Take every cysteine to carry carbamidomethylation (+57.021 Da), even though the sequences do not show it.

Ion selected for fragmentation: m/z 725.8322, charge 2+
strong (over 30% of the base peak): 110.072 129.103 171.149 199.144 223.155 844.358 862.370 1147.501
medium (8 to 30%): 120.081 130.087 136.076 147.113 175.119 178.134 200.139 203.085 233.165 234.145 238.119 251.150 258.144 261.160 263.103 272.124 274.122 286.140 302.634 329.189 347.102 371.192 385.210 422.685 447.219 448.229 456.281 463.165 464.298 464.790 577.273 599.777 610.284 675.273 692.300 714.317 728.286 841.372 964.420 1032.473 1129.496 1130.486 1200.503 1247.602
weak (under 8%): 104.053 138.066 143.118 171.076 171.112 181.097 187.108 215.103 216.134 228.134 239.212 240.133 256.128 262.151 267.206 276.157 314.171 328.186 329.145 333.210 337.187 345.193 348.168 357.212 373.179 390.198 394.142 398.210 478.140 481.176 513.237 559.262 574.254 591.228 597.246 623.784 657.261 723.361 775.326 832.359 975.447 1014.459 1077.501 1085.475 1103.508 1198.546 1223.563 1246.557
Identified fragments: 147.113 (y_1) | 276.157 (y_2) | 390.198 (y_3) | 447.219 (y_4) | 610.284 (y_5) | 723.361 (y_6) | 1085.475 (y_9) | 1200.503 (y_10) | 251.150 (b_2) | 597.246 (b_5) | 728.286 (b_6) | 841.372 (b_7) | 129.103 (y_1-18) | 130.087 (y_1-17) | 258.144 (y_2-18) | 348.168 (b_3-18) | 223.155 (a_2) | 347.102 (internal DCA) | 478.140 (internal DCAM) | 104.053 (Imm-M) | 110.072 (Imm-H) | 136.076 (Imm-Y)
Candidate sequences:
- HIDCAMIYGNEK | 90%
Modifications: only the fixed ones
Molecular formula: C61H95N17O20S2
Mass error: +8.1 ppm
Share of listed intensity explained: 29%
Backbone bonds with an ion: 9 of 11
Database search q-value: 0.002
Protein: Aldo keto reductase (EmuJ_000156200, A0A087W016)
Location: 44-55
Protein's organism: Echinococcus multilocularis

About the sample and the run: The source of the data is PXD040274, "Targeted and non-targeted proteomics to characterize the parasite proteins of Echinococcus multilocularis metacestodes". Organism of origin: Echinococcus multilocularis. Sample conditions: material: metacestode vesicle tissue; method: nanoLC C18, Q Exactive, data-dependent label-free. The proteins had been digested by trypsin. Precursor fragmentation: HCD.